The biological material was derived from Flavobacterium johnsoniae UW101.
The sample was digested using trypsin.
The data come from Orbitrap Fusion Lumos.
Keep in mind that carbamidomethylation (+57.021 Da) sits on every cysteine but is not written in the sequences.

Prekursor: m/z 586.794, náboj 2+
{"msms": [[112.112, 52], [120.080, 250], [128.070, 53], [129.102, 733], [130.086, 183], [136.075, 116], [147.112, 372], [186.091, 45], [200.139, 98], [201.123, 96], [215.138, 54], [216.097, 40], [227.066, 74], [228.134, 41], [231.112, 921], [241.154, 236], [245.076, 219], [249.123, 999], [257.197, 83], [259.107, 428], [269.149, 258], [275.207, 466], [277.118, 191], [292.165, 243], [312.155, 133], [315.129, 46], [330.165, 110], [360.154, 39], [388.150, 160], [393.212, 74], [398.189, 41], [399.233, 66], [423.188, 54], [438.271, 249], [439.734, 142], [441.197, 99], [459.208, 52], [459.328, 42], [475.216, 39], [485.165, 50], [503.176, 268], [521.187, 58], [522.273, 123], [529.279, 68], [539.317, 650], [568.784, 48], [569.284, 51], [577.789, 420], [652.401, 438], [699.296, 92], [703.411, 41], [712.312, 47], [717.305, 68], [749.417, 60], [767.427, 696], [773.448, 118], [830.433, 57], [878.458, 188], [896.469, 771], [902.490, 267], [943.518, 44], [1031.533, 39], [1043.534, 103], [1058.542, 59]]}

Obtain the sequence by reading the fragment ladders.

A neutral mass of 1171.573 Da follows from the precursor at m/z 586.794 with charge 2+.

Stepping through the y ions from the C-terminus, beginning from water plus a proton (19.018):
y1 147.112: +128.094 = K
y2 275.207: +128.095 = K
y3 438.271: +163.064 = Y
y4 539.317: +101.046 = T
y5 652.401: +113.084 = L/I
y6 767.427: +115.026 = D
y7 896.469: +129.042 = E
y8 1043.534: +147.065 = F
Subtract the last y ion from the whole peptide (MH+): 129.05 = E

The b-ion series, read from the N-terminus, with a start of 1.007 (one proton):
b2 277.118: +276.111 = possibly E + F (order not shown)
b4 521.187: +244.069 = possibly D + E, or M(+15.99) + P (order not shown)

The sequence assigned to this spectrum is EFEDITYKK, and its computed mass is 1171.576 Da. Telling L from I takes more than these masses.

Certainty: high, 99%
Matched peaks: 120.080 -> F immonium; 129.102 -> y1-H2O; 130.086 -> y1-NH3; 136.075 -> Y immonium; 147.112 -> y1; 215.138 -> IT internal; 227.066 -> ED-H2O internal; 245.076 -> ED internal; 249.123 -> a2; 257.197 -> y2-H2O; 259.107 -> b2-H2O; 275.207 -> y2; 277.118 -> b2; 292.165 -> YK internal; 312.155 -> DIT-H2O internal; 330.165 -> DIT internal; 388.150 -> b3-H2O; 393.212 -> TYK internal; 438.271 -> y3; 439.734 -> y7-H2O^2+; 459.208 -> EDIT internal; 503.176 -> b4-H2O; 521.187 -> b4; 522.273 -> y8^2+; 539.317 -> y4; 577.789 -> p-H2O^2+; 652.401 -> y5; 717.305 -> b6-H2O; 749.417 -> y6-H2O; 767.427 -> y6; 878.458 -> y7-H2O; 896.469 -> y7; 1043.534 -> y8